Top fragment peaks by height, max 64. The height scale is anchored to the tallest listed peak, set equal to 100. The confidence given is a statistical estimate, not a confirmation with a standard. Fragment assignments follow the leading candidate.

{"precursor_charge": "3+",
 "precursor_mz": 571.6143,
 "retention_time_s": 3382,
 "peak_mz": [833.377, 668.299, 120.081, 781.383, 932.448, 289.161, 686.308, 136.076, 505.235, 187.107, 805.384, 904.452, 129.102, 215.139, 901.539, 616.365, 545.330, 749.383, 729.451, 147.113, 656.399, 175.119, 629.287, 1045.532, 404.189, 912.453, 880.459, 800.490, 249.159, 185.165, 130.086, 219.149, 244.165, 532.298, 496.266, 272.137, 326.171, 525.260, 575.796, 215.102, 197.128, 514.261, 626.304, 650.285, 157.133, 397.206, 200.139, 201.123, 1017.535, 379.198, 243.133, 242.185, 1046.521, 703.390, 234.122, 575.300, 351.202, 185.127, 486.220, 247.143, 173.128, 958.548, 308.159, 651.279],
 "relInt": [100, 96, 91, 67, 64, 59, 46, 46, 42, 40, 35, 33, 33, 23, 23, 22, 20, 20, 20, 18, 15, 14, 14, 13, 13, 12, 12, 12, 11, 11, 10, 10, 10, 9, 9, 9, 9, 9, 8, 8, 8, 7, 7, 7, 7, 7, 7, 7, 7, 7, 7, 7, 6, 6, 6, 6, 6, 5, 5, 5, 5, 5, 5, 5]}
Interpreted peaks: 833.377 [b7], 668.299 [y5], 120.081 [immonium F], 781.383 [y6], 932.448 [b8], 289.161 [y2], 686.308 [b6], 136.076 [immonium Y], 505.235 [y4], 805.384 [a7], 904.452 [a8], 175.119 [y1], 629.287 [b5], 1045.532 [b9], 404.189 [y3], 880.459 [y7], 219.149 [int(FV-CO)], 272.137 [y2-NH3], 514.261 [b4], 650.285 [y5-H2O], 1017.535 [a9], 247.143 [int(FV)], 651.279 [y5-NH3]
Peptide call: RIEDDGFVIYTDNR
Reliability: confident, 99%
Close rivals: none
Calculated monoisotopic mass: 1711.8166 Da | Matched intensity: 63% | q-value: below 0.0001 | Species: Nasonia vitripennis | Measured neutral mass: 1711.821 Da | Order not shown by the fragments: R1-D4
Another precursor seems to contribute: EITALAPSTIK/2 at m/z 572.34, with 147.113 [y1], 243.133 [b2], 545.330 [y5], 616.365 [y6], 729.451 [y7], 800.490 [y8], 901.539 [y9]

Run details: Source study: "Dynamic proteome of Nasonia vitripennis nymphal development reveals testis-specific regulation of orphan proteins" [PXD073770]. The sample material stems from Nasonia vitripennis. Proteolytic enzyme: trypsin. Instrument = Q Exactive HF.